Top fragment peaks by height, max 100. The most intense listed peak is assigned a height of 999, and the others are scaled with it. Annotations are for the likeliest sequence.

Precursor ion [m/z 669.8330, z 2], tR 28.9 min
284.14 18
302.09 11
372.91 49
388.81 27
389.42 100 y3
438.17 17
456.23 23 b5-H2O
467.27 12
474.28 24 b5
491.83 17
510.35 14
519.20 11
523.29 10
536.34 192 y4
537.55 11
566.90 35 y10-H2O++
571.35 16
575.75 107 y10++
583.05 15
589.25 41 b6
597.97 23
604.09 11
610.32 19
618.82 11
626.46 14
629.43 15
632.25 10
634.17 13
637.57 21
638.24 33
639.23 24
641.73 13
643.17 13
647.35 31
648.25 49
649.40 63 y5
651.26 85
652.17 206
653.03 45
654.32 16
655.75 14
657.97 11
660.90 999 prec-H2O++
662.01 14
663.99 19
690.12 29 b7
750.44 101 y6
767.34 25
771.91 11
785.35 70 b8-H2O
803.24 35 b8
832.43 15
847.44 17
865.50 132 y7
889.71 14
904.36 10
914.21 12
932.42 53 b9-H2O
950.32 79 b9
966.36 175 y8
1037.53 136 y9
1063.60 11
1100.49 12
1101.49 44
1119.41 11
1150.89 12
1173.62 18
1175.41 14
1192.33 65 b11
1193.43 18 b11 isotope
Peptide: TSIATDTIM(ox)NQK
ID confidence: 99%
Formula: C54H95N15O22S | Monoisotopic mass: 1337.6497 Da | Mass error: +1.3 ppm | Cleavages seen: 9 of 11 | From protein: ATP synthase subunit alpha (atpA, A0A1M6DXS7) | Position in protein: 267-278 | Taxon: Butyrivibrio fibrisolvens | Neutral mass: 1337.651 Da

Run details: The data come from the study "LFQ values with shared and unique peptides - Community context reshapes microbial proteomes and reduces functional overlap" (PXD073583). Conditions of this sample: medium: YCFA medium. The protease here was trypsin. Fragmented using CID. Fragment masses are of low resolution, good to about 0.5 m/z.